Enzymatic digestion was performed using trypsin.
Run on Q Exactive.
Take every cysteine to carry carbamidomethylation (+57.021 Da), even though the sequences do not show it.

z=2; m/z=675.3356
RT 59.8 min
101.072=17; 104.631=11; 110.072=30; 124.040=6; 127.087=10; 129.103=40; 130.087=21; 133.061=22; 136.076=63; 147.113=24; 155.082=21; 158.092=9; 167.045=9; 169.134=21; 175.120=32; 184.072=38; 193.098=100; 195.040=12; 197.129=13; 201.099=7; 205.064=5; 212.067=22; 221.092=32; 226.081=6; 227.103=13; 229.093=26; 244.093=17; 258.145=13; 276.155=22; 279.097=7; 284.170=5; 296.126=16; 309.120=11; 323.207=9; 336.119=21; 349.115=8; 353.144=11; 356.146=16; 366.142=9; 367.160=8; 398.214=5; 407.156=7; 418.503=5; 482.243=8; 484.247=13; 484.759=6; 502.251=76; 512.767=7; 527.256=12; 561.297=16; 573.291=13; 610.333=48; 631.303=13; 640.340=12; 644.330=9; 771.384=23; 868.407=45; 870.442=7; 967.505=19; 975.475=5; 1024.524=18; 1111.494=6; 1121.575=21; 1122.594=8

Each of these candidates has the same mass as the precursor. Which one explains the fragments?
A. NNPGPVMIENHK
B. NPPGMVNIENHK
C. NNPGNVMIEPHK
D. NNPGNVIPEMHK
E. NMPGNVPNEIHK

Best fit: A

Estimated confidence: firm, 99%
Fragment ions:
129.103 → y1-H2O
110.072 → immonium H
229.093 → b2
147.113 → y1
771.384 → y6
212.067 → b2-NH3
1121.575 → y10
130.087 → y1-NH3
967.505 → y8
1024.524 → y9
561.297 → y10^2+
484.247 → y8^2+
640.340 → y5
527.256 → y4
309.120 → b3-NH3
366.142 → b4-NH3
482.243 → internal-PGPVM
512.767 → y9^2+
870.442 → y7
201.099 → a2
398.214 → y3
284.170 → y2